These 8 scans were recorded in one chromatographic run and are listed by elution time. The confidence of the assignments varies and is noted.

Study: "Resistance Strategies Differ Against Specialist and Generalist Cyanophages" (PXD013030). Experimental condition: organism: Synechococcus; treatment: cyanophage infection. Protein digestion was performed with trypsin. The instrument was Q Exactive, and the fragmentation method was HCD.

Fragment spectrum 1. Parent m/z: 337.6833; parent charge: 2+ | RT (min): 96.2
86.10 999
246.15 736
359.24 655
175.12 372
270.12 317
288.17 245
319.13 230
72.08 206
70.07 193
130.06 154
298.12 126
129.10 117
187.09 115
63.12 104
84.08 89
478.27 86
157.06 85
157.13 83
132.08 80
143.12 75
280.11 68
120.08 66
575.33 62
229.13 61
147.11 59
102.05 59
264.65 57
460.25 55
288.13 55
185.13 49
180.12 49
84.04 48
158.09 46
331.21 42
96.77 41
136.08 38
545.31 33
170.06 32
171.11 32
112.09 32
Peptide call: unidentified

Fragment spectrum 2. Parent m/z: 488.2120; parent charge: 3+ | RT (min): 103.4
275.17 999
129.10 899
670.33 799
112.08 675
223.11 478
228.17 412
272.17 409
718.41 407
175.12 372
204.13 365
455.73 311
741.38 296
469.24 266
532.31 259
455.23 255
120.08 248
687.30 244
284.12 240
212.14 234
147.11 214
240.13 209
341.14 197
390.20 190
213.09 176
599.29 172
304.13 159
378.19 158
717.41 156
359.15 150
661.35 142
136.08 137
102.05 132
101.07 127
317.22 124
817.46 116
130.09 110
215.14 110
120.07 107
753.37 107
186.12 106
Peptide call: unassigned

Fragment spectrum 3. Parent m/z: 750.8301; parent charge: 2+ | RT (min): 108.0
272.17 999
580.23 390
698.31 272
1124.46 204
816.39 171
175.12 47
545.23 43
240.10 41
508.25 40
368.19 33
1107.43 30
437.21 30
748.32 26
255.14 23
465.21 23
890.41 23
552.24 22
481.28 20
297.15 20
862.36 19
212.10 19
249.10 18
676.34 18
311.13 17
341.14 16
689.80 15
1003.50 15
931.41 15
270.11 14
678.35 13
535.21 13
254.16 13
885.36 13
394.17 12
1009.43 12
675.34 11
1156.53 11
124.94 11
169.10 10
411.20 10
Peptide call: no confident match

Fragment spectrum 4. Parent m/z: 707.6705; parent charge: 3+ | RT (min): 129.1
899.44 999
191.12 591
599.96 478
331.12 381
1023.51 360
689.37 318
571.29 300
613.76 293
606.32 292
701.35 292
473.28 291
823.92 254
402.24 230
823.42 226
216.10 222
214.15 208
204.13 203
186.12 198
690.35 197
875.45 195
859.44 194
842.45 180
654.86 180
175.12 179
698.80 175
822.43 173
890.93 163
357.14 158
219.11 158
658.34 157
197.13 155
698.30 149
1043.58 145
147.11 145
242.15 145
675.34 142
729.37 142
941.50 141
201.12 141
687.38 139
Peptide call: unidentified

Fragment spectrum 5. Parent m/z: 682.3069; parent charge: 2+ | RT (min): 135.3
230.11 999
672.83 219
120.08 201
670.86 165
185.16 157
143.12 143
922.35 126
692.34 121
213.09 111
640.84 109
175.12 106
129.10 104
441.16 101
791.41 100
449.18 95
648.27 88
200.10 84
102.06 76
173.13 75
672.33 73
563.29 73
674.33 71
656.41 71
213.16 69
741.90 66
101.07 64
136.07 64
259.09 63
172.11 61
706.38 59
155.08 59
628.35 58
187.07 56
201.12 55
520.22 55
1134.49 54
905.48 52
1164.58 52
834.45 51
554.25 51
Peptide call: none found

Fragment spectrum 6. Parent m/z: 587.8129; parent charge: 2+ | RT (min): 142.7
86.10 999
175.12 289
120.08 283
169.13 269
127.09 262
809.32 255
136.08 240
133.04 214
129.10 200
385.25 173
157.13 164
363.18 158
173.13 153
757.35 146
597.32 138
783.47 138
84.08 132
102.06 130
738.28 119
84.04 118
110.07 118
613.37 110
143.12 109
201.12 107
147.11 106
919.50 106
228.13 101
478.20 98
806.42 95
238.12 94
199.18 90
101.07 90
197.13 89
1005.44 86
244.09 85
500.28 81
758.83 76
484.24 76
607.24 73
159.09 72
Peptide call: unidentified

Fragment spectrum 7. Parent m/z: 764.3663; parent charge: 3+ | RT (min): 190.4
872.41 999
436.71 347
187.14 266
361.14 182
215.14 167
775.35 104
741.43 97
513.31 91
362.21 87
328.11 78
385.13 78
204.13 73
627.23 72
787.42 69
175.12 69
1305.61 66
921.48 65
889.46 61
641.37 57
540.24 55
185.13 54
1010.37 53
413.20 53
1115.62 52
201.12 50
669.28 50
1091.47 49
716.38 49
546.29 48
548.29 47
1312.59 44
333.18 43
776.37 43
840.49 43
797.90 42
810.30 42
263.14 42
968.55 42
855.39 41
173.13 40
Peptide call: unassigned

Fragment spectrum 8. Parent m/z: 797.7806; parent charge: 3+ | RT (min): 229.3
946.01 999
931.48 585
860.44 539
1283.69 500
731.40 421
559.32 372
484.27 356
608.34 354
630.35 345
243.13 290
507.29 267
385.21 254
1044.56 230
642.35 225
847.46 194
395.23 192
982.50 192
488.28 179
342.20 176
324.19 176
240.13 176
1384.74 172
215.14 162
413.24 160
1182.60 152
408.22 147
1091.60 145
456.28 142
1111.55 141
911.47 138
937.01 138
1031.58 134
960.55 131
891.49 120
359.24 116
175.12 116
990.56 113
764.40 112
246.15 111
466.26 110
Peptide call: no reliable match